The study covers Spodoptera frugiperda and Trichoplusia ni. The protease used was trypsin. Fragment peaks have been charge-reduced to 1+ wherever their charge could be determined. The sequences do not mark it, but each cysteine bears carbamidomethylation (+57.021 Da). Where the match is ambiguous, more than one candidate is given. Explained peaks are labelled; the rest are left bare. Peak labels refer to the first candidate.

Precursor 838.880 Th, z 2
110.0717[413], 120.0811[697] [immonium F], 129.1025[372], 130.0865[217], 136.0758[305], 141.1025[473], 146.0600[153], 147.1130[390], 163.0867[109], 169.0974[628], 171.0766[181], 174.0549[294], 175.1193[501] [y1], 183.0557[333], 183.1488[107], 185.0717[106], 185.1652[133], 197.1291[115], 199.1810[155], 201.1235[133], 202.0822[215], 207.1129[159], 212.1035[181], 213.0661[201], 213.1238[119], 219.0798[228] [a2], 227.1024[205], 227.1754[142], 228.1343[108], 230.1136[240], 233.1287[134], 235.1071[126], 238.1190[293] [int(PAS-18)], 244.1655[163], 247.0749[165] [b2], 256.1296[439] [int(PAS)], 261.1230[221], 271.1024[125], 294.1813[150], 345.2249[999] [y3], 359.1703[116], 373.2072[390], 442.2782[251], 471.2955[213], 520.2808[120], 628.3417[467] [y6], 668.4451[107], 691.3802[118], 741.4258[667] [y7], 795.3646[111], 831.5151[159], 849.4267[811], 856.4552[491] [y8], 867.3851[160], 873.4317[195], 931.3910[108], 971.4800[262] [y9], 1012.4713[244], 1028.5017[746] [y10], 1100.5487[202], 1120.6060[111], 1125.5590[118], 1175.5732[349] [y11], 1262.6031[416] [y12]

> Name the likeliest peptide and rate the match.
- DMPASFGN(+0.98)DLPADGLR (0.99)

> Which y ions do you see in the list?
y1, y3, y6, y7, y8, y9, y10, y11 and y12.